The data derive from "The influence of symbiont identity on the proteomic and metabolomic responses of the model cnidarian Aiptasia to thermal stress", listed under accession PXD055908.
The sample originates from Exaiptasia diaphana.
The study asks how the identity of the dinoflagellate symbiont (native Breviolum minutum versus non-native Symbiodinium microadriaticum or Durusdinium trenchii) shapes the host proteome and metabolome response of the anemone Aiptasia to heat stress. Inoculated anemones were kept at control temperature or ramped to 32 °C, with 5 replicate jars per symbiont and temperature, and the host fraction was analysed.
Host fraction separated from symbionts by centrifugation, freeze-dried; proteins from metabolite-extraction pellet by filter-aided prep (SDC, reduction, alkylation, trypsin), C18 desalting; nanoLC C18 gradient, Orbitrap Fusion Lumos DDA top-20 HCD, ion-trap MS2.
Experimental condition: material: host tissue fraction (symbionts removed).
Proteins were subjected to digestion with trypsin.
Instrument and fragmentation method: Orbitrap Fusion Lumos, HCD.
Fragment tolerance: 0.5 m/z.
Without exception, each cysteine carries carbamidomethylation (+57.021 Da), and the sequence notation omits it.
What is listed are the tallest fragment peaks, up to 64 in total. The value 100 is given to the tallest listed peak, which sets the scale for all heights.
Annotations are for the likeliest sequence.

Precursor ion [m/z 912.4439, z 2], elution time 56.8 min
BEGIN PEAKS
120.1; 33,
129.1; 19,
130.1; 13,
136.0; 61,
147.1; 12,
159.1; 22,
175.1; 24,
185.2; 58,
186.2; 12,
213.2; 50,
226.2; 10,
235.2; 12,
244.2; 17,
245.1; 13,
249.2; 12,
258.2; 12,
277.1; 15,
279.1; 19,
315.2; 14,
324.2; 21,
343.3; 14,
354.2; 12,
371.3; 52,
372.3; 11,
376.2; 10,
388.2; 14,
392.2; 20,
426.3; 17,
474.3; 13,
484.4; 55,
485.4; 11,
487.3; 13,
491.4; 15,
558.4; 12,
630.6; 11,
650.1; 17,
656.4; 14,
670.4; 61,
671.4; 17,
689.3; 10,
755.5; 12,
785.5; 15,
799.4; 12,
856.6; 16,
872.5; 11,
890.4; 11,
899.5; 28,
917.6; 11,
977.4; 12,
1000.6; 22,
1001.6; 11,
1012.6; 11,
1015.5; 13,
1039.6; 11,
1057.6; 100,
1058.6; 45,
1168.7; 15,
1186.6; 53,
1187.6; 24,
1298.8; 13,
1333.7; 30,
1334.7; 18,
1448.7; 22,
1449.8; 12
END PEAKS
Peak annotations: 1057.6: y10; 136.0: immonium Y; 670.4: y6; 185.2: a2; 484.4: y4; 1186.6: y11; 371.3: y3; 213.2: b2; 1058.6: y10 iso1; 120.1: immonium F; 1333.7: y12; 899.5: y8; 1187.6: y11 iso1; 175.1: y1; 1000.6: y9; 1448.7: y13; 1334.7: y12 iso1; 671.4: y6 iso1; 785.5: y7; 491.4: b4; 354.2: y3-NH3; 1449.8: y13 iso1; 485.4: y4 iso1; 1001.6: y9 iso1; 1039.6: b9 or y10-H2O; 372.3: y3 iso1; 376.2: b3
Proposed sequence: VLYDFEGTNDGELPVR (almost certain)
Monoisotopic mass: 1822.8737 Da
Precursor mass error: -0.3 ppm
Intensity explained: 62%
Protein match: Uncharacterized protein (A0A913XJ28)
Residues: 461-476
Precursor neutral mass: 1822.873 Da
Residues whose order the peaks leave open: V1-L2, G11-E12, P14-V15